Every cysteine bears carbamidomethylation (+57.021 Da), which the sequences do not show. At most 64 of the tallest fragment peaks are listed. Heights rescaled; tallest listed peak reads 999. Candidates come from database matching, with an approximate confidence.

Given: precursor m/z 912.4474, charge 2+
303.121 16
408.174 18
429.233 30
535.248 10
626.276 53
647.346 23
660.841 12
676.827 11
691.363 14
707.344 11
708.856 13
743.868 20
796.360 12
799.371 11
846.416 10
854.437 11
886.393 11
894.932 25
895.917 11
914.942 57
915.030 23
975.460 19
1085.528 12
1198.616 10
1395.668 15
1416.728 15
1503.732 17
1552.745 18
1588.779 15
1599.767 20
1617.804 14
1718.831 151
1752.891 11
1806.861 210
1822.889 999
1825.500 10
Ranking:
1. LDK(lac)FAAEHTIFASNTS - 90%
Intensity explained: 21%
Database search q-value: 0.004
Protein match: Hydroxyacyl-coenzyme A dehydrogenase, mitochondrial (Hadh, Q61425)
Residues: 134-149
Termini: one end was not made by the enzyme
Stretches of unproven order: L1-K3, F4-A5, A6-T9, F11-A12
Peak identities:
ion	m/z
b15	1718.831
y6	626.276
b3	429.233
b5	647.346
b13-NH3^2	743.868
b14-H2O	1599.767
y4	408.174
b13	1503.732
y13	1395.668
b12	1416.728
b14	1617.804
b12^2	708.856
b9	1085.528
b10	1198.616

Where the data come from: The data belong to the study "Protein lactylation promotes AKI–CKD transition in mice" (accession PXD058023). Sample species: Mus musculus. Sample details: material: kidney. Proteins were subjected to digestion with trypsin. Instrument for these spectra: timsTOF Pro. Fragments with a clear isotope pattern were recalculated as singly charged ions.